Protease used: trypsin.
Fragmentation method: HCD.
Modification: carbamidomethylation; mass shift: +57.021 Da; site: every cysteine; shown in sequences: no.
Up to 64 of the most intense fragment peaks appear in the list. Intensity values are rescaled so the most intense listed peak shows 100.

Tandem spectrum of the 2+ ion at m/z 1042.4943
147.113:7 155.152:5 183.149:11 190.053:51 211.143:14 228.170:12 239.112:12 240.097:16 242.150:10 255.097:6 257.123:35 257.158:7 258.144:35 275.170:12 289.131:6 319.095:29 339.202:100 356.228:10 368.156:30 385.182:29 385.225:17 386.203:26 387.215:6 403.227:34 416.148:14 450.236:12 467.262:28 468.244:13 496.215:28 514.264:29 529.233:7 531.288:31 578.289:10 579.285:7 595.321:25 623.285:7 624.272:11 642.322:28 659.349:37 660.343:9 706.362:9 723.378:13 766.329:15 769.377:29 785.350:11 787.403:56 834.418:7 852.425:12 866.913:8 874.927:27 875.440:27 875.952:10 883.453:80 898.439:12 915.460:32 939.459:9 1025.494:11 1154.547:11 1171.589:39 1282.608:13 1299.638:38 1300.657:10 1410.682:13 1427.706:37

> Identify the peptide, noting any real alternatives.
[+42.0106]-M[+15.9949]EPLQQQQQQQQQQQK (0.99)

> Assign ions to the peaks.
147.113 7 y1
155.152 5 ?
183.149 11 PL-CO internal
190.053 51 b1
211.143 14 PL internal
228.170 12 ?
239.112 12 ?
240.097 16 ?
242.150 10 LQ internal
255.097 6 b2-CH4SO
257.123 35 QQ internal
257.158 7 ?
258.144 35 y2-NH3
275.170 12 y2
289.131 6 ?
319.095 29 b2
339.202 100 PLQ internal
356.228 10 ?
368.156 30 ?
385.182 29 QQQ internal
385.225 17 ?
386.203 26 y3-NH3
387.215 6 ?
403.227 34 y3
416.148 14 b3
450.236 12 ?
467.262 28 PLQQ internal
468.244 13 EPLQ internal
496.215 28 ?
514.264 29 y4-NH3
529.233 7 b4
531.288 31 y4
578.289 10 ?
579.285 7 ?
595.321 25 PLQQQ internal
623.285 7 ?
624.272 11 ?
642.322 28 y5-NH3
659.349 37 y5
660.343 9 ?
706.362 9 ?
723.378 13 PLQQQQ internal
766.329 15 ?
769.377 29 ?
785.350 11 b6
787.403 56 y6
834.418 7 ?
852.425 12 ?
866.913 8 ?
874.927 27 y14-NH3^2
875.440 27 ?
875.952 10 ?
883.453 80 y14^2
898.439 12 y7-NH3
915.460 32 y7
939.459 9 y15-NH3^2
1025.494 11 ?
1154.547 11 y9-NH3
1171.589 39 y9
1282.608 13 y10-NH3
1299.638 38 y10
1300.657 10 ?
1410.682 13 y11-NH3
1427.706 37 y11

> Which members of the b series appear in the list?
b1, b2, b3, b4 and b6.